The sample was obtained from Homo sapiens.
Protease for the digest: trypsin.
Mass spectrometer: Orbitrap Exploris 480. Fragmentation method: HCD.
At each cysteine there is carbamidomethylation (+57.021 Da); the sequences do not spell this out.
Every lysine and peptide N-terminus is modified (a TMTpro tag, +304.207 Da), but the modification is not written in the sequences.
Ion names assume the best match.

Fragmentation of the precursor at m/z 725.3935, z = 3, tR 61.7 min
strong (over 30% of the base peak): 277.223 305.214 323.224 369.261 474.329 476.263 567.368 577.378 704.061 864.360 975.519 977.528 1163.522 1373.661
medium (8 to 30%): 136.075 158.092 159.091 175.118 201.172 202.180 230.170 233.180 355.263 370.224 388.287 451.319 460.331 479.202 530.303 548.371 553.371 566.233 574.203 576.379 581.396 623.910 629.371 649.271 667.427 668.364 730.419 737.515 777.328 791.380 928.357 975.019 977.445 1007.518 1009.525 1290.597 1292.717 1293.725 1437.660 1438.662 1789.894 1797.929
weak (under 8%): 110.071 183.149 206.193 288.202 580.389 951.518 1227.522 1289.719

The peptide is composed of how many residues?
13 residues.

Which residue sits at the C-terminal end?
Arginine, symbol R.

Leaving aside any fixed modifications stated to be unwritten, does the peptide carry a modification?
Yes, namely oxidation on M8.

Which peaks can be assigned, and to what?
y1 +R 175.118 | y4 +CSG 479.202 | y5 +S 566.233 | y8 +SQM(ox) 928.357 | y10 +WL 1227.522 | y12 +PI 1437.660 | b1 +K 737.515 | b1^2 369.261 | b3^2 +PI 474.329 | b4^2 +W 567.368 | b5^2 +L 623.910 | b6^2 +S 667.427 | y1-NH3 158.092 | y6-CH4SO 649.271 | y7-CH4SO 777.328 | y8-CH4SO 864.360 | y9-CH4SO 977.445 | y10-CH4SO 1163.522 | y12-CH4SO 1373.661 | prec-CH4SO^3 704.061 | immonium W 159.091 | whole tag 305.214 | y12 13C 1438.662

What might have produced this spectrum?
KPIWLSQM(ox)SCSGR (firm)